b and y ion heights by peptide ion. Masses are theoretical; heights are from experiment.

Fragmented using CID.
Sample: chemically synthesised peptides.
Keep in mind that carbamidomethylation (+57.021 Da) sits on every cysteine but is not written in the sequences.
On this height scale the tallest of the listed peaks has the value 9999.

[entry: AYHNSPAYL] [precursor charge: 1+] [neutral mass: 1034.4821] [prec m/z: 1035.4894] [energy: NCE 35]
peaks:
- {295.165, 50} y2
- {366.202, 14} y3
- {372.167, 937} b3
- {463.255, 902} y4
- {486.210, 1335} b4
- {550.287, 491} y5
- {573.242, 5712} b5
- {664.330, 385} y6
- {670.294, 782} b6
- {741.331, 2130} b7
- {801.389, 4987} y7
- {904.395, 9999} b8
- {964.452, 187} y8
END

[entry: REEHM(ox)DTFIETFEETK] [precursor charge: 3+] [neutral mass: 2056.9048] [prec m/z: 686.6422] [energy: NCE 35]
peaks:
- {248.160, 826} y2
- {276.630, 781} b4++
- {286.151, 869} b2
- {327.161, 231} y5++
- {350.148, 1106} b5++
- {377.203, 435} y3
- {407.661, 3283} b6++
- {415.194, 891} b3
- {442.206, 107} y7++
- {458.185, 4555} b7++
- {498.748, 241} y8++
- {506.246, 801} y4
- {531.719, 6938} b8++
- {552.253, 2932} b4
- {572.282, 301} y9++
- {588.261, 6376} b9++
- {652.782, 4060} b10++
- {653.314, 4943} y5
- {680.319, 465} y11++
- {699.288, 285} b5
- {703.306, 1422} b11++
- {753.837, 790} y12++
- {754.362, 5605} y6
- {776.840, 331} b12++
- {814.315, 812} b6
- {822.367, 303} y13++
- {841.362, 1833} b13++
- {883.404, 9999} y7
- {886.888, 236} y14++
- {905.883, 4018} b14++
- {915.362, 863} b7
- {951.409, 1027} y15++
- {956.407, 1158} b15++
- {996.488, 6259} y8
- {1062.431, 1251} b8
- {1143.557, 2632} y9
- {1175.515, 467} b9
- {1244.604, 1260} y10
- {1304.558, 84} b10
- {1359.631, 550} y11
- {1506.667, 26} y12
END

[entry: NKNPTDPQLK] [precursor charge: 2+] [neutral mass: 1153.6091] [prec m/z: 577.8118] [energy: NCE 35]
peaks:
- {243.145, 2279} b2
- {260.197, 281} y2
- {278.148, 41} b5++
- {351.195, 84} y6++
- {357.188, 3059} b3
- {384.188, 61} b7++
- {388.255, 35} y3
- {448.217, 228} b8++
- {454.241, 251} b4
- {456.743, 167} y8++
- {485.308, 8925} y4
- {504.759, 378} b9++
- {520.790, 1205} y9++
- {555.289, 2614} b5
- {600.335, 442} y5
- {670.315, 7411} b6
- {701.383, 340} y6
- {767.368, 94} b7
- {798.436, 9999} y7
- {895.427, 692} b8
- {912.479, 6147} y8
- {1008.511, 997} b9
- {1040.573, 31} y9
END

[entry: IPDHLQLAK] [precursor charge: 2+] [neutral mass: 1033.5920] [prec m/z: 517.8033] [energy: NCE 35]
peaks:
- {147.113, 41} y1
- {211.144, 129} b2
- {218.150, 158} y2
- {230.150, 15} y4++
- {232.119, 4} b4++
- {326.171, 391} b3
- {331.234, 183} y3
- {352.690, 11} b6++
- {355.221, 511} y6++
- {409.232, 13} b7++
- {412.735, 781} y7++
- {444.751, 60} b8++
- {459.293, 253} y4
- {461.261, 9999} y8++
- {463.230, 231} b4
- {572.377, 404} y5
- {576.314, 168} b5
- {704.373, 293} b6
- {709.436, 889} y6
- {817.457, 276} b7
- {824.462, 1034} y7
- {888.494, 638} b8
- {921.515, 758} y8
END

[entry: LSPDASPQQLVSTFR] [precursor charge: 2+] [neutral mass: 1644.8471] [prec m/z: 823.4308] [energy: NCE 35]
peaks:
- {298.176, 11} b3
- {322.187, 55} y2
- {413.203, 35} b4
- {423.235, 132} y3
- {484.240, 201} b5
- {510.267, 1083} y4
- {538.298, 82} y9++
- {571.272, 429} b6
- {581.814, 37} y10++
- {609.336, 342} y5
- {617.333, 43} y11++
- {668.325, 18} b7
- {722.420, 265} y6
- {723.373, 9999} y13++
- {766.889, 289} y14++
- {796.384, 115} b8
- {850.478, 128} y7
- {924.442, 97} b9
- {978.537, 56} y8
- {1037.526, 159} b10
- {1075.589, 2176} y9
- {1136.595, 664} b11
- {1162.621, 1070} y10
- {1223.627, 82} b12
- {1233.659, 310} y11
- {1324.674, 53} b13
- {1348.686, 84} y12
- {1445.738, 74} y13
- {1471.743, 58} b14
- {1532.770, 8} y14
END

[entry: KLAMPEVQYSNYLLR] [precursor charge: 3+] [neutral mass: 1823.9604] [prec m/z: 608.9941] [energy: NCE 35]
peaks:
- {175.119, 611} y1
- {201.147, 98} y3++
- {242.186, 324} b2
- {271.162, 296} b5++
- {282.679, 108} y4++
- {288.203, 2917} y2
- {313.223, 713} b3
- {335.683, 276} b6++
- {339.700, 405} y5++
- {383.216, 1153} y6++
- {385.217, 2717} b7++
- {401.287, 3374} y3
- {444.264, 9999} b4
- {449.247, 4870} b8++
- {464.748, 4077} y7++
- {528.777, 2634} y8++
- {530.778, 3960} b9++
- {541.317, 771} b5
- {564.350, 3706} y4
- {574.294, 1304} b10++
- {578.311, 2298} y9++
- {631.316, 1676} b11++
- {670.359, 5844} b6
- {678.393, 4526} y5
- {691.359, 9955} y11++
- {712.848, 4606} b12++
- {756.879, 981} y12++
- {765.425, 8656} y6
- {769.390, 8451} b13++
- {769.428, 8451} b7
- {792.398, 814} y13++
- {825.932, 4626} b14++
- {848.940, 837} y14++
- {897.486, 3999} b8
- {928.489, 9232} y7
- {1056.547, 1095} y8
- {1060.550, 690} b9
- {1147.582, 186} b10
- {1155.616, 61} y9
- {1261.625, 43} b11
- {1381.711, 30} y11
- {1424.688, 8} b12
END

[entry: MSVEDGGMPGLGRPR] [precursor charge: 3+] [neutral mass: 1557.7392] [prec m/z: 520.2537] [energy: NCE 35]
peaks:
- {175.119, 41} y1
- {219.080, 752} b2
- {243.151, 23} y4++
- {272.172, 89} y2
- {318.148, 294} b3
- {328.204, 21} y6++
- {376.730, 489} y7++
- {428.273, 40} y3
- {442.250, 386} y8++
- {470.761, 995} y9++
- {485.294, 50} y4
- {499.272, 3808} y10++
- {556.785, 6035} y11++
- {562.218, 498} b5
- {619.239, 104} b6
- {621.306, 5585} y12++
- {644.295, 15} b13++
- {670.841, 9999} y13++
- {676.261, 76} b7
- {692.821, 45} b14++
- {714.357, 9213} y14++
- {807.301, 47} b8
- {940.515, 3} y9
END

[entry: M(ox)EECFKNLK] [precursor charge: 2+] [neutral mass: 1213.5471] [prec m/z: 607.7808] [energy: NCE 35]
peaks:
- {260.197, 2295} y2
- {277.085, 2392} b2
- {325.205, 165} y5++
- {374.240, 5258} y3
- {405.221, 671} y6++
- {406.128, 3725} b3
- {421.165, 181} b6++
- {469.742, 5156} y7++
- {478.186, 554} b7++
- {502.335, 4043} y4
- {534.263, 970} y8++
- {534.728, 1504} b8++
- {649.403, 4631} y5
- {713.227, 1814} b5
- {809.434, 9486} y6
- {841.322, 1606} b6
- {938.476, 9999} y7
- {955.365, 2214} b7
- {1067.519, 1164} y8
- {1068.449, 5786} b8
END

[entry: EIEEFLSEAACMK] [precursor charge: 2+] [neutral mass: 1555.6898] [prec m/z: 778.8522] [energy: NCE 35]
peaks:
- {243.134, 284} b2
- {278.153, 448} y2
- {355.154, 53} y6++
- {372.177, 308} b3
- {438.184, 4563} y3
- {455.212, 206} y8++
- {501.219, 778} b4
- {509.221, 4807} y4
- {528.746, 189} y9++
- {580.258, 4419} y5
- {593.268, 112} y10++
- {648.288, 1850} b5
- {657.789, 978} y11++
- {709.301, 3476} y6
- {714.331, 198} y12++
- {761.372, 4072} b6
- {796.333, 9999} y7
- {848.404, 1250} b7
- {909.417, 5019} y8
- {977.446, 1359} b8
- {1048.483, 2846} b9
- {1056.485, 3200} y9
- {1119.520, 3552} b10
- {1185.528, 1678} y10
- {1279.551, 962} b11
- {1314.570, 1555} y11
- {1410.592, 895} b12
END

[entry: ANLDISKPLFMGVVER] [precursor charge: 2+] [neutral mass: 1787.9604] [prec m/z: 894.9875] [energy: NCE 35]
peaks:
- {299.171, 152} b3
- {304.162, 54} y2
- {403.230, 182} y3
- {414.198, 748} b4
- {420.235, 17} b8++
- {475.760, 32} y8++
- {502.298, 92} y4
- {524.286, 65} y9++
- {527.282, 619} b5
- {550.311, 18} b10++
- {559.320, 402} y5
- {588.334, 224} y10++
- {614.314, 598} b6
- {631.850, 141} y11++
- {644.342, 1034} b12++
- {688.392, 873} y12++
- {690.360, 447} y6
- {742.409, 337} b7
- {743.410, 151} b14++
- {745.905, 666} y13++
- {802.447, 624} y14++
- {807.932, 56} b15++
- {837.429, 671} y7
- {839.462, 183} b8
- {859.469, 244} y15++
- {950.513, 169} y8
- {952.546, 91} b9
- {1047.566, 9999} y9
- {1099.615, 170} b10
- {1175.661, 1075} y10
- {1230.655, 153} b11
- {1262.693, 2717} y11
- {1287.677, 27} b12
- {1375.777, 832} y12
- {1386.745, 135} b13
- {1485.813, 78} b14
- {1490.804, 194} y13
- {1603.888, 26} y14
- {1614.856, 228} b15
END

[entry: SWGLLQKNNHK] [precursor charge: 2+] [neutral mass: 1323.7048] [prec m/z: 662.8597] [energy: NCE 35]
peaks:
- {274.119, 1412} b2
- {284.172, 1165} y2
- {331.140, 3452} b3
- {398.215, 703} y3
- {407.235, 209} b7++
- {441.251, 612} y7++
- {444.224, 2239} b4
- {464.256, 56} b8++
- {497.793, 2365} y8++
- {512.258, 3349} y4
- {521.277, 3161} b9++
- {526.304, 9882} y9++
- {557.308, 2452} b5
- {589.807, 9999} b10++
- {619.344, 3593} y10++
- {640.353, 9799} y5
- {685.367, 1002} b6
- {768.411, 4895} y6
- {813.462, 1030} b7
- {881.495, 4926} y7
- {927.505, 1035} b8
- {994.579, 720} y8
- {1041.548, 3549} b9
- {1051.601, 2434} y9
- {1178.607, 2790} b10
END

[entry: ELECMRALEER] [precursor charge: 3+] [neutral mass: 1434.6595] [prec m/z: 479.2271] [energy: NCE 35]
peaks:
- {175.119, 343} y1
- {217.106, 237} y3++
- {243.134, 187} b2
- {273.648, 1111} y4++
- {304.162, 969} y2
- {309.166, 353} y5++
- {372.177, 202} b3
- {387.217, 6450} y6++
- {410.178, 139} b6++
- {433.204, 6269} y3
- {445.697, 380} b7++
- {452.737, 4936} y7++
- {502.239, 172} b8++
- {532.207, 151} b4
- {532.752, 9999} y8++
- {546.288, 1714} y4
- {566.760, 152} b9++
- {597.274, 2126} y9++
- {617.325, 2041} y5
- {631.281, 323} b10++
- {653.816, 408} y10++
- {663.248, 61} b5
- {773.426, 58} y6
- {819.349, 43} b6
- {890.386, 28} b7
- {1003.470, 26} b8
END

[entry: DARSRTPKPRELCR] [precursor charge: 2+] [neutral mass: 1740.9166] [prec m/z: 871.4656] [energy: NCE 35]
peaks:
- {335.150, 58} y2
- {343.172, 638} b3
- {430.204, 290} b4
- {448.234, 476} y3
- {577.276, 1116} y4
- {578.816, 449} y9++
- {583.331, 219} b10++
- {586.306, 868} b5
- {647.852, 170} b11++
- {656.867, 354} y10++
- {687.353, 69} b6
- {700.383, 2036} y11++
- {704.394, 2920} b12++
- {733.377, 560} y5
- {778.434, 1704} y12++
- {784.406, 9726} b7
- {784.410, 9726} b13++
- {813.952, 9999} y13++
- {830.430, 1087} y6
- {912.501, 180} b8
- {958.525, 95} y7
- {1055.578, 591} y8
- {1156.625, 1141} y9
- {1165.655, 2129} b10
- {1294.698, 226} b11
- {1312.727, 277} y10
- {1399.759, 250} y11
- {1407.781, 62} b12
- {1567.812, 218} b13
END